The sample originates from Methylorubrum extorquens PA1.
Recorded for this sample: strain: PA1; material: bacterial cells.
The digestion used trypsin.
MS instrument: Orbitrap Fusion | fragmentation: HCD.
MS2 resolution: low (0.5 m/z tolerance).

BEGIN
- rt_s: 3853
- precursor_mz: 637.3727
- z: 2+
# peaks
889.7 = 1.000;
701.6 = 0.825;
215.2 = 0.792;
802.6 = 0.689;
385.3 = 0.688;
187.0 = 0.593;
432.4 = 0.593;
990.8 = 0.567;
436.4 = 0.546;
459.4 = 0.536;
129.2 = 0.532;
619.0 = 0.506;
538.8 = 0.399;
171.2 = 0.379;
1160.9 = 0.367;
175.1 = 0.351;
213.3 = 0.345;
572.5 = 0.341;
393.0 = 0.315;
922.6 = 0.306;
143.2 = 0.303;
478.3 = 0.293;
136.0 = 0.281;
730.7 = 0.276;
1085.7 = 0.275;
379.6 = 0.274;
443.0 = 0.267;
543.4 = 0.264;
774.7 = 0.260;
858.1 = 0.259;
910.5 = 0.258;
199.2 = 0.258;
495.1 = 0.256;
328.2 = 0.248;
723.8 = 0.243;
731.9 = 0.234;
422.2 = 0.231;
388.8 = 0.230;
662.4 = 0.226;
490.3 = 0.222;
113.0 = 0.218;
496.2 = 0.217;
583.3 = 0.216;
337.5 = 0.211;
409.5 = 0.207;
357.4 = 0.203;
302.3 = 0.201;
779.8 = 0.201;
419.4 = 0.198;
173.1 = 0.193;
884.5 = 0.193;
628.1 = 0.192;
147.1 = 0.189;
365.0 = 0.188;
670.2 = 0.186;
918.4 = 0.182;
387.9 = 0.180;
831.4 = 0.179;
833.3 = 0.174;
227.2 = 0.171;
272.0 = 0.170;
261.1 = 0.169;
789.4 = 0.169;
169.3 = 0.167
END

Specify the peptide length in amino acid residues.
Residue count: 13.

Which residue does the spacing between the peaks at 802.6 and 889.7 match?
The residue mass of serine (S) is 87.0, which matches the gap of 87.1.

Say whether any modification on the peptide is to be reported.
No modification to report.

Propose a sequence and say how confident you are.
1) LGLTSTEIAAGLK, probability 0.99

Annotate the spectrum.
{"y1": 147.1, "y5": 459.4, "y6": 572.5, "y7": 701.6, "y8": 802.6, "y9": 889.7, "y10": 990.8, "y12": 1160.9, "b2": 171.2, "b4": 385.3, "y1-H2O": 129.2, "y11-H2O": 1085.7, "a2": 143.2, "a4": 357.4}

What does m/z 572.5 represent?
mz=572.5; ion=y6; description=the last 6 residues (IAAGLK), charge 1+

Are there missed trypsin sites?
None.

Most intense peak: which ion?
Peak m/z 889.7 -> y9: the last 9 residues (STEIAAGLK), charge 1+.

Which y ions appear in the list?
y1, y5, y6, y7, y8, y9, y10 and y12.